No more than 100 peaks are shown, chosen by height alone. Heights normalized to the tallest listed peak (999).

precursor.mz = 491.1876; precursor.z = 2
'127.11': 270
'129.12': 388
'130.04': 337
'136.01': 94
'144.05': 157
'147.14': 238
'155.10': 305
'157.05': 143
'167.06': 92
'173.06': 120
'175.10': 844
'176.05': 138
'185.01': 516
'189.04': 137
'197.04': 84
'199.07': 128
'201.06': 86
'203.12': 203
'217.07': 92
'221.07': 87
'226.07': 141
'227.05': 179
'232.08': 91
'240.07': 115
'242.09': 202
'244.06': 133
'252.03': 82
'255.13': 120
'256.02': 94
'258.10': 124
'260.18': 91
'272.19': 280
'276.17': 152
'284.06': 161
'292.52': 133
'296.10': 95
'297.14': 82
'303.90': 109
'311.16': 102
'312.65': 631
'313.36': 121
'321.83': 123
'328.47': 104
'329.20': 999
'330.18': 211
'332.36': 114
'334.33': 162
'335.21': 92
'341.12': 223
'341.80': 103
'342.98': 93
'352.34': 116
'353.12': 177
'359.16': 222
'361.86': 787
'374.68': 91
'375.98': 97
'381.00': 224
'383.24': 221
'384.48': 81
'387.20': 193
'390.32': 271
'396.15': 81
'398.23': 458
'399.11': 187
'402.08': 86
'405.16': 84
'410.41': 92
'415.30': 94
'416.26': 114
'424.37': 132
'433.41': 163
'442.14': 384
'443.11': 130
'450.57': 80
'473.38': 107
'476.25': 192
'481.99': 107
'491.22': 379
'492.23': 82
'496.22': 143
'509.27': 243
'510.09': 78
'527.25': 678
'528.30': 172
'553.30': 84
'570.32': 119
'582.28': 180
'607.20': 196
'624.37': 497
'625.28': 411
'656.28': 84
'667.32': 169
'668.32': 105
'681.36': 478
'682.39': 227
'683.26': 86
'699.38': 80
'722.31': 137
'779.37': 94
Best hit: DSGPES[Phospho]PGR (0.99)
Modified residues: phosphorylation on S6 | Chemical formula: C35H57N12O19P | Theoretical neutral mass: 980.3601 Da | Precursor error: +0.6 ppm | Matched intensity: 38% | Protein match: Protein prune homolog 2 (Prune2, Q52KR3) | Taxon: Mus musculus | Measured neutral mass: 980.361 Da | Stretches of unproven order: D1-S2, P7-R9
Annotation: y3 = 329.20, y1 or a2 = 175.10, y6++ = 361.86, y5-H3PO4 = 527.25, b2-H2O = 185.01, y6-H3PO4 = 624.37, y7-H3PO4 = 681.36, y4-H3PO4 = 398.23, y5 = 625.28, precursor-H3PO4++ = 442.14, y7-H3PO4 isotope = 682.39, b2 = 203.12, b3-H2O = 242.09, y5-H3PO4 isotope = 528.30, y4 = 496.22, y6 = 722.31, y7 = 779.37, b3 = 260.18, y2 or a3 = 232.08

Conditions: The biological material was derived from Mus musculus. Mass spectrometer used: Orbitrap Fusion Lumos. Low-resolution MS/MS; allow 0.5 m/z on fragment masses.